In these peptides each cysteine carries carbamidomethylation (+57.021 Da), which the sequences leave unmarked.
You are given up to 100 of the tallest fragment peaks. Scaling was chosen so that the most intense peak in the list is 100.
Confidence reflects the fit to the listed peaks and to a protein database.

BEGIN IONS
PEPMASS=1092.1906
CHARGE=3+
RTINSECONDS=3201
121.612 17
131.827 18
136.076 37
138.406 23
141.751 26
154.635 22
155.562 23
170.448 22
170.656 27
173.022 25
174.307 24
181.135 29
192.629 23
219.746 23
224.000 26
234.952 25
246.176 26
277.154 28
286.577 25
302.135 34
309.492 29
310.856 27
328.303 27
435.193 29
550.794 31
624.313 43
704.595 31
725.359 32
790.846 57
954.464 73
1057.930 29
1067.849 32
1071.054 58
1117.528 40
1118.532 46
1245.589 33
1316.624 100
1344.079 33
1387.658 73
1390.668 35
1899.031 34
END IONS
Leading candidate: AETYTGGLKYDANNIYLAAQYTQTYNATR
Posterior probability: 0.90
Not ruled out: none found
Monoisotopic mass: 3273.5578 Da
Precursor error: -2.4 ppm
Bond coverage: 8 of 28
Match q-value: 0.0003
Protein: Outer membrane porin C (ompC, Q8XE41)
Location: 235-263
Neutral mass: 3273.550 Da
Order not fixed by the main ion series: A1-T3, Y4-L17, T22-Q23, Y25-R29
What each peak is:
1316.624: y11+
1387.658: y12+
954.464: y8+
1118.532: y9+ M+1
624.313: y5+
1117.528: y9+
136.076: Y immonium
302.135: b3+
1245.589: y10+
725.359: y6+

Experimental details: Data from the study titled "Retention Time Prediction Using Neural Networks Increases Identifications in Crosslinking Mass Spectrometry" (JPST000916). The analysed material came from Escherichia coli. The sample: material: Fanconi anaemia monoubiquitin ligase complex; extract: SCX fractionation; fraction: SCX 25 to 28. Digestion enzyme: trypsin. The instrument used was Q Exactive.